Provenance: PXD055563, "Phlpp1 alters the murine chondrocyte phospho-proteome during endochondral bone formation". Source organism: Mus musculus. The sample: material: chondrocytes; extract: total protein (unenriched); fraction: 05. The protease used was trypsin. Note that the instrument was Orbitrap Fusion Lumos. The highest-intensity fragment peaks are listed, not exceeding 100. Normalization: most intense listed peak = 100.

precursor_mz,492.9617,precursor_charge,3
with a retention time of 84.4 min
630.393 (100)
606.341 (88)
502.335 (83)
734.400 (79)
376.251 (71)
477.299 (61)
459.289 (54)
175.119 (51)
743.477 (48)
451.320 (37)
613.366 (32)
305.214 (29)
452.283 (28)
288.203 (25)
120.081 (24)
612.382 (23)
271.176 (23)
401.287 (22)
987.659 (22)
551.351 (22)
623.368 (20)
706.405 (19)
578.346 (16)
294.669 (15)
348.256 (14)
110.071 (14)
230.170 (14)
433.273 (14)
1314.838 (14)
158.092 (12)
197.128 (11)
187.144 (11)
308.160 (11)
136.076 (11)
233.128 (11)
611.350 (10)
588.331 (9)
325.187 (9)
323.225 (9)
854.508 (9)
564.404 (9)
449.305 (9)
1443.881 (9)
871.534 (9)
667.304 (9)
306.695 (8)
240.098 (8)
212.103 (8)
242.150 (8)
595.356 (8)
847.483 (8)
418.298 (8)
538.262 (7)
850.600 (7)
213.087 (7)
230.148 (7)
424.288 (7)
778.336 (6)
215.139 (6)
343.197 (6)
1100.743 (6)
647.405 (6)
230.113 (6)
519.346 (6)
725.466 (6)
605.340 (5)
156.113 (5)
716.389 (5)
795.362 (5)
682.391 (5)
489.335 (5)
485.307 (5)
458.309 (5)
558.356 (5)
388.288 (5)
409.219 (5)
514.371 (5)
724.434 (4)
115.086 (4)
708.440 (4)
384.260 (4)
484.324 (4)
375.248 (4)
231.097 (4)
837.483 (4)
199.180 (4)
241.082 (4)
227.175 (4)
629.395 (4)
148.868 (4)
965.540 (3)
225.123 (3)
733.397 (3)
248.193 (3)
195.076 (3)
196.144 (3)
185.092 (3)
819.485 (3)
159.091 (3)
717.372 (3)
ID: (tmtpro)-ATEQLQTILR
Chance of being right: 99%
Other contenders: nothing close
Mods: a TMTpro tag on the N-terminus
Formula: C58[13C]7H114N16[15N]2O20
Precursor mass error: +0.0 ppm
Observed mass: 1475.863 Da
Order taken from the database: none
Fragment ions: 175.12 = y1 | 288.20 = y2 | 401.29 = y3 | 502.34 = y4 | 630.39 = y5 | 743.48 = y6 | 871.53 = y7 | 376.25 = b1 | 477.30 = b2 | 606.34 = b3 | 734.40 = b4 | 847.48 = b5 | 158.09 = y1-17 | 271.18 = y2-17 | 384.26 = y3-17 | 484.32 = y4-18 | 485.31 = y4-17 | 612.38 = y5-18 | 613.37 = y5-17 | 306.70 = y5-18^2 | 725.47 = y6-18 | 854.51 = y7-17 | 459.29 = b2-18 | 588.33 = b3-18 | 716.39 = b4-18 | 717.37 = b4-17 | 348.26 = a1 | 449.31 = a2 | 578.35 = a3 | 706.41 = a4 | 819.49 = a5 | 187.14 = internal-TI-28 | 197.13 = internal-TI-18 | 199.18 = internal-IL-28 | 212.10 = internal-QT-18 | 213.09 = internal-TE-18 | 215.14 = internal-TI | 227.18 = internal-IL | 230.11 = internal-QT | 231.10 = internal-TE | 242.15 = internal-QL | 325.19 = internal-LQT-18 | 343.20 = internal-LQT | 305.21 = tag ion